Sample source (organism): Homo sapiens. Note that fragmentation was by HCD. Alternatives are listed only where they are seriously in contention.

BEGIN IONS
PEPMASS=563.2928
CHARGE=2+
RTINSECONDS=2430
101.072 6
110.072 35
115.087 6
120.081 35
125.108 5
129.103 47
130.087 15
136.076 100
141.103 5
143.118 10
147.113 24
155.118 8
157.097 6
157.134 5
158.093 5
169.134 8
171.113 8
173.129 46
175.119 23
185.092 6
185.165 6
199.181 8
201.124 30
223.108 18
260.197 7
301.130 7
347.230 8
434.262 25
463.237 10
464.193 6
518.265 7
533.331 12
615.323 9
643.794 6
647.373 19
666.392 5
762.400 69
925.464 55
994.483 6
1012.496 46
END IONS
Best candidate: LSYN[+0.9840]NVSSLK
Estimated probability: 98%
Chemical formula: C49H80N12O18; Explained intensity: 68%; Backbone bonds with an ion: 9 of 9; Source protein: Acyl-coenzyme A thioesterase 11 (ACOT11, Q8WXI4); Precursor neutral mass: 1124.571 Da; Order taken from the database: none
What each peak is:
129.10: y1-H2O
130.09: y1-NH3
136.08: imm(Y)
147.11: y1
173.13: a2
201.12: b2
260.20: y2
347.23: y3
434.26: y4
463.24: y8^2
533.33: y5
647.37: y6
762.40: y7
925.46: y8
994.48: y9-H2O
1012.50: y9